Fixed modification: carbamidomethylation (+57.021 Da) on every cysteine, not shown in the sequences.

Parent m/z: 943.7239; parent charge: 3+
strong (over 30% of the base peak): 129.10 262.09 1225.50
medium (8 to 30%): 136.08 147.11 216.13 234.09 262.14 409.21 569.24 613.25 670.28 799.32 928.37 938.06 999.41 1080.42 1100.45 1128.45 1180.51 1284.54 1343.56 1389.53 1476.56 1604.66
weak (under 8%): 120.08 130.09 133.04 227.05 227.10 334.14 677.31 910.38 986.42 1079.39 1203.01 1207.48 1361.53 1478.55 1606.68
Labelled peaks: 120.08 is imm. F, 129.10 is y1-H2O, 130.09 is y1-NH3, 133.04 is imm. C(cam), 136.08 is imm. Y, 147.11 is y1, 216.13 is internal-SK, 227.10 is internal-PE, 234.09 is a2, 262.09 is b2, 262.14 is y2, 409.21 is y3, 569.24 is y4, 613.25 is y10++, 670.28 is y5, 677.31 is y11++, 799.32 is y6, 928.37 is y7, 986.42 is b9, 999.41 is y8, 1100.45 is b10, 1128.45 is y9, 1203.01 is y21++, 1207.48 is y10-H2O, 1225.50 is y10, 1284.54 is y22++, 1361.53 is a12, 1389.53 is b12, 1476.56 is b13, 1604.66 is b14
Proposed peptide: TCYGGSRGFNCESKPEAEETCFDK
Estimated confidence: 99%
Intensity explained: 85%; Backbone bonds with an ion: 16 of 23; Protein match: Fibronectin (FN1, P02751); Organism: Homo sapiens; Measured neutral mass: 2828.150 Da; Order taken from the database: T1-C2, G4-F9, C11-E12

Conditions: Taxon: Homo sapiens. Experimental condition: material: L-PRF conditioned medium; extract: conditioned medium, 3 kDa ultrafiltration. The digestion used trypsin. The measurements used LTQ Orbitrap Elite as the mass spectrometer and HCD for fragmentation.